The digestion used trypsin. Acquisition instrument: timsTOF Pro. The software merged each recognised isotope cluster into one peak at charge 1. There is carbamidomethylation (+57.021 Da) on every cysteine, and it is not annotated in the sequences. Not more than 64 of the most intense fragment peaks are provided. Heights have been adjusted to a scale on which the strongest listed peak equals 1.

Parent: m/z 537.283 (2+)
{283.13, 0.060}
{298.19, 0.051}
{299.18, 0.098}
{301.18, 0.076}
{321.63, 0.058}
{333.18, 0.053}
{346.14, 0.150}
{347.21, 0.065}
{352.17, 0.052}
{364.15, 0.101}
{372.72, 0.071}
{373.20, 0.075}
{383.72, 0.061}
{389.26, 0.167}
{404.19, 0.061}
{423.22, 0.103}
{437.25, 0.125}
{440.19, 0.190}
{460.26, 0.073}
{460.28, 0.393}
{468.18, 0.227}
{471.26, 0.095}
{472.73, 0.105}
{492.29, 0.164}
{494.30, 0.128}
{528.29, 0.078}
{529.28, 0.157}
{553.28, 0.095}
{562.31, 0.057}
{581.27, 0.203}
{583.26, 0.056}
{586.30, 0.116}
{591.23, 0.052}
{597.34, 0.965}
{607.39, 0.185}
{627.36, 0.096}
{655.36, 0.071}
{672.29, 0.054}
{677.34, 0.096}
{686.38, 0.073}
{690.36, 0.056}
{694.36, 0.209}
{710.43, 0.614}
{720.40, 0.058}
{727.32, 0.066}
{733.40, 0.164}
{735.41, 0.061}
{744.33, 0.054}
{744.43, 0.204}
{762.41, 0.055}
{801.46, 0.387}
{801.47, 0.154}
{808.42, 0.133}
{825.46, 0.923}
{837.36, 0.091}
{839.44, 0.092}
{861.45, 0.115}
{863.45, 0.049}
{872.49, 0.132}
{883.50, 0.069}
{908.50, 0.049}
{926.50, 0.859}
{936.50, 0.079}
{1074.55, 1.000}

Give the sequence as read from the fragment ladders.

In neutral form, the 2+ precursor at m/z 537.283 has a mass of 1072.551 Da.

Reading the y ions from the C-terminus, with water plus a proton (19.018) as the start:
y? 389.26: +370.24 = an unresolved gap
y? 460.28: +71.02 = A
y? 597.34: +137.06 = H
y? 710.43: +113.09 = L/I
y? 825.46: +115.03 = D
y? 926.50: +101.04 = T
From the final y ion to the whole peptide (MH+): 147.06 = F

These steps get as far as FTDLHA[370.24 Da], leaving the gaps open. Read L as L or I.

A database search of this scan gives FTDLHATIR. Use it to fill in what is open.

370.24 Da is TIR, whose residues add up to 370.233.
Its calculated mass is 1072.567 Da, and the precursor gives 1072.551.

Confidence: fairly high
What each peak is: y5^2+ 299.18; b3-H2O 346.14; y6-NH3^2+ 347.21; b3 364.15; y3 389.26; y4 460.28; parent-H2O^2+ 528.29; y5 597.34; y6 710.43; y7-NH3 808.42; y7 825.46; y8-H2O 908.50; y8 926.50